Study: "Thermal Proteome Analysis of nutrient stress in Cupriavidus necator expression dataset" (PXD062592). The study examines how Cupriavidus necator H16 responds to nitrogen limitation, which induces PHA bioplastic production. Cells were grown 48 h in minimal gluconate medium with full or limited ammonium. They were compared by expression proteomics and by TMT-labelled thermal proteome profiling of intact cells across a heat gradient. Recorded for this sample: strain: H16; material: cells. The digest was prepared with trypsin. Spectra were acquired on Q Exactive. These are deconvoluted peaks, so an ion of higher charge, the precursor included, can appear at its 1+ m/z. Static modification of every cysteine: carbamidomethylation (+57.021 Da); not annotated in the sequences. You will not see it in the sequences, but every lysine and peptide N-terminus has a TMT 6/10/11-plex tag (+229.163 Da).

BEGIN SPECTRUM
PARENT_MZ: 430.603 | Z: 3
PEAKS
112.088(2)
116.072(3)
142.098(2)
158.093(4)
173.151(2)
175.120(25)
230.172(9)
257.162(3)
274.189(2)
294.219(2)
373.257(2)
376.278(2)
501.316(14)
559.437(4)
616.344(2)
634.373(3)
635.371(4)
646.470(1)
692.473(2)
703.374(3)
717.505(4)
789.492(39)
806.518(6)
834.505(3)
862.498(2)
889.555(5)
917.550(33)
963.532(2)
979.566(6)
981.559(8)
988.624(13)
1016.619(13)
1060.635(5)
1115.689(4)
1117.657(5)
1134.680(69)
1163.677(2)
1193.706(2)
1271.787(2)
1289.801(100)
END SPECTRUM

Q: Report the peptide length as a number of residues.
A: The peptide has 7 residues.

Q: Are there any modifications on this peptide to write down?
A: Nope.

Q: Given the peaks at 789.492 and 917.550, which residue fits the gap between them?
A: Subtraction gives 128.058, which matches the residue mass of glutamine (Q) (128.059).

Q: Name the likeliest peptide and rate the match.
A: KSDQVVR (prob. 99%)

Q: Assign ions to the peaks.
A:
- immonium R-17, 112.088
- y1-17, 158.093
- y1, 175.120
- whole tag, 230.172
- y2-17, 257.162
- y2, 274.189
- b1(2+), 294.219
- y3, 373.257
- y4, 501.316
- a1, 559.437
- y5, 616.344
- a2, 646.470
- y6, 703.374
- b3, 789.492
- a4, 889.555
- b4, 917.550
- a5, 988.624
- b5, 1016.619
- b6, 1115.689
- p, 1289.801